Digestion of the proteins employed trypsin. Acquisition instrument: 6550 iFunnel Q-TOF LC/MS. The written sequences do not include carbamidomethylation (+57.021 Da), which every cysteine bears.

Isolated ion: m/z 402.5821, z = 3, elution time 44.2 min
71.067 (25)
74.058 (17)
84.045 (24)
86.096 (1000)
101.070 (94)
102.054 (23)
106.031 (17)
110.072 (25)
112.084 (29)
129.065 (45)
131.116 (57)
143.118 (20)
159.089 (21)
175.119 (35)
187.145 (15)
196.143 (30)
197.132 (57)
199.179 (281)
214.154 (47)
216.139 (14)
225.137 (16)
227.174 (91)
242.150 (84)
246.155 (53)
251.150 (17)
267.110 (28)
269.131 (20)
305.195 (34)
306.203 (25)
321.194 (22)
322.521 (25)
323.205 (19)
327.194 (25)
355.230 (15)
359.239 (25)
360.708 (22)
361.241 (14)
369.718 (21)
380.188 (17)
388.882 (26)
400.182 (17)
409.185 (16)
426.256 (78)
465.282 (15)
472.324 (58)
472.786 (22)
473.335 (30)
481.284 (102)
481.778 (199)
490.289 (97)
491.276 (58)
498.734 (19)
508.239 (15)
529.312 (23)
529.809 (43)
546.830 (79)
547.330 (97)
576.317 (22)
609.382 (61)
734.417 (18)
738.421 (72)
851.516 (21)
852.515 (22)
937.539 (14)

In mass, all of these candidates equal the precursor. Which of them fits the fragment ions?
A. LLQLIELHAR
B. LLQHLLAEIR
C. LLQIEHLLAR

Answer: C

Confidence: 99%
Annotation: imm. E-H2O 84.045 | imm. L/I 86.096 | imm. Q 101.070 | imm. E 102.054 | imm. H 110.072 | y1 175.119 | a2 199.179 | int LQ-CO 214.154 | b2 227.174 | int LQ 242.150 | y2 246.155 | int HL 251.150 | int EH 267.110 | y5(2+) 305.195 | y8(3+) 327.194 | b3 355.230 | y3 359.239 | y6-H2O(2+) 360.708 | y6(2+) 369.718 | y7(2+) 426.256 | y4 472.324 | y8-H2O(2+) 481.284 | y8-NH3(2+) 481.778 | y8(2+) 490.289 | y9(2+) 546.830 | y9(2+) isotope 547.330 | y5 609.382 | b6 734.417 | y6 738.421 | y7 851.516 | y7 isotope 852.515